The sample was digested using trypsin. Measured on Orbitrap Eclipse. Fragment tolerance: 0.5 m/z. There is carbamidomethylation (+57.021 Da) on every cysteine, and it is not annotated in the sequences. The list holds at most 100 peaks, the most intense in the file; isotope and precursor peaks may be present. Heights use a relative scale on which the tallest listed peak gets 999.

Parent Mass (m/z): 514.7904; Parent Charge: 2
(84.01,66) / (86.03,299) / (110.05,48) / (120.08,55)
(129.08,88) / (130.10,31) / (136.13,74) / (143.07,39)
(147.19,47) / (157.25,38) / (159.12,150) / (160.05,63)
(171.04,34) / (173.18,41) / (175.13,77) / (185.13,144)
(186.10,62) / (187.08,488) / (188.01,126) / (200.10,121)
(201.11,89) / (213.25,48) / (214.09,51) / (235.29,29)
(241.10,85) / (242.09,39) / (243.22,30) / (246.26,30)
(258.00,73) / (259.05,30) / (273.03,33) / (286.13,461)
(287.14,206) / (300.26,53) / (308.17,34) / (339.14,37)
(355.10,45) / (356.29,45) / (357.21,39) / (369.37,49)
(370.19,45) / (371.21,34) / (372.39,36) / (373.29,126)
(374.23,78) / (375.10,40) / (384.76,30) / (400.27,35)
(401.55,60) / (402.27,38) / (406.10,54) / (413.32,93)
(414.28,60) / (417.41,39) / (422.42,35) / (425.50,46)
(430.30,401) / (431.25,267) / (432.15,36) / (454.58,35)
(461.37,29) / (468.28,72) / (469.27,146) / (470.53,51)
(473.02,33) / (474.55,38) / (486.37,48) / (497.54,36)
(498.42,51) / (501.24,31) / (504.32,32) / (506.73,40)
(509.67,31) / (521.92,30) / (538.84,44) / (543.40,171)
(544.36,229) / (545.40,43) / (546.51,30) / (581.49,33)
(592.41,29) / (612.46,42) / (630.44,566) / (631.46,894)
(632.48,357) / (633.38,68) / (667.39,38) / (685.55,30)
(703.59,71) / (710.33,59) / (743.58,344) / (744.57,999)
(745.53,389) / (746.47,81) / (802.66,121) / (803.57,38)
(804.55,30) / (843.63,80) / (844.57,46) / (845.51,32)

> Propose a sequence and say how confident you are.
DAVISIGPTR
Assignment confidence: 99%
Runners-up: -

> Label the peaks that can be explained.
630.44 is y6, 187.08 is b2, 286.13 is b3, 430.30 is y4, 743.58 is y7, 86.03 is immonium L/I, 543.40 is y5, 159.12 is a2, 373.29 is y3, 413.32 is y4-NH3, 175.13 is y1, 468.28 is b5-H2O, 486.37 is b5

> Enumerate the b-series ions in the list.
b2, b3 and b5.